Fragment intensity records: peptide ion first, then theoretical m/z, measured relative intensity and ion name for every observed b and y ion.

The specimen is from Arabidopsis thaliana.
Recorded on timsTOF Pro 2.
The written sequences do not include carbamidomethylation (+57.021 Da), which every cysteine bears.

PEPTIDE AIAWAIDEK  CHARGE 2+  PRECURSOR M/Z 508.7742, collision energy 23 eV
391.182	360	y3
504.266	449	y4
575.304	591	y5
761.383	657	y6
832.420	999	y7

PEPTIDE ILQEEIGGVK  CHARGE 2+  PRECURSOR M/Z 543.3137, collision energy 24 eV
227.175	999	b2
360.224	819	y4
473.308	683	y5
602.351	642	y6
731.393	437	y7
859.452	863	y8
972.536	507	y9

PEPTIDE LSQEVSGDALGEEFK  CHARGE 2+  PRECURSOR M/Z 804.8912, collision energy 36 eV
329.182	471	b3
423.224	980	y3
458.225	999	b4
557.293	948	b5
609.288	694	y5
722.372	452	y6
793.409	808	y7
887.411	471	b9
908.436	535	y8
965.457	700	y9
1000.495	865	b10
1052.490	732	y10
1151.558	675	y11
1280.600	286	y12

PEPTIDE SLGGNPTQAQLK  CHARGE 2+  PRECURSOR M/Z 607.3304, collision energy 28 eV
260.197	999	y2
429.209	149	b5
459.293	587	y4
688.399	432	y6
785.452	641	y7
899.495	641	y8
956.516	149	y9
1013.537	500	y10
1067.548	580	b11

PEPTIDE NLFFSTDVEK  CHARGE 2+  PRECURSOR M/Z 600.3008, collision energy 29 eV
276.155	607	y2
375.203	905	b3
522.271	690	b4
591.298	436	y5
678.330	331	y6
825.378	326	b7
825.399	558	y7
972.467	999	y8

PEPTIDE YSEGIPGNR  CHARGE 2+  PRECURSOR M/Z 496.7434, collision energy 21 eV
251.103	752	b2
346.183	847	y3
437.167	664	b4
443.236	974	y4
550.251	651	b5
556.320	765	y5
613.342	866	y6
742.384	955	y7
818.368	303	b8
829.416	999	y8

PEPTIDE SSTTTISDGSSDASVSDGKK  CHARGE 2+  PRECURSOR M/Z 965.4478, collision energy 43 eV
276.119	967	b3
377.167	755	b4
534.288	999	y5
633.357	590	y6
791.426	197	y8
793.357	661	b8
906.453	511	y9
993.485	747	y10
1137.538	747	y12
1252.565	755	y13
1339.597	401	y14
1452.681	559	y15

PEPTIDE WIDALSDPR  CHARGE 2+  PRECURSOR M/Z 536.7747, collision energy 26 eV
272.172	999	y2
300.171	500	b2
474.231	816	y4
587.315	556	y5
658.352	429	y6
773.379	380	y7
801.378	415	b7
886.463	500	y8

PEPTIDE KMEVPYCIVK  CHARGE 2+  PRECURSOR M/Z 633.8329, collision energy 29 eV
389.185	779	b3
488.254	999	b4
682.359	636	y5
748.370	386	b6
779.412	636	y6
878.480	666	y7
908.400	295	b7
1007.523	379	y8
1021.485	818	b8
1120.553	628	b9
1138.563	379	y9

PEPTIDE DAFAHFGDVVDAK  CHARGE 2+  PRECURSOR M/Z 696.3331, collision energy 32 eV
333.177	726	y3
334.140	726	b3
531.314	999	y5
542.236	260	b5
646.341	819	y6
689.304	719	b6
703.362	979	y7
746.326	266	b7
850.430	333	y8
861.353	599	b8
960.421	826	b9
987.489	513	y9
1058.526	73	y10
1174.516	300	b11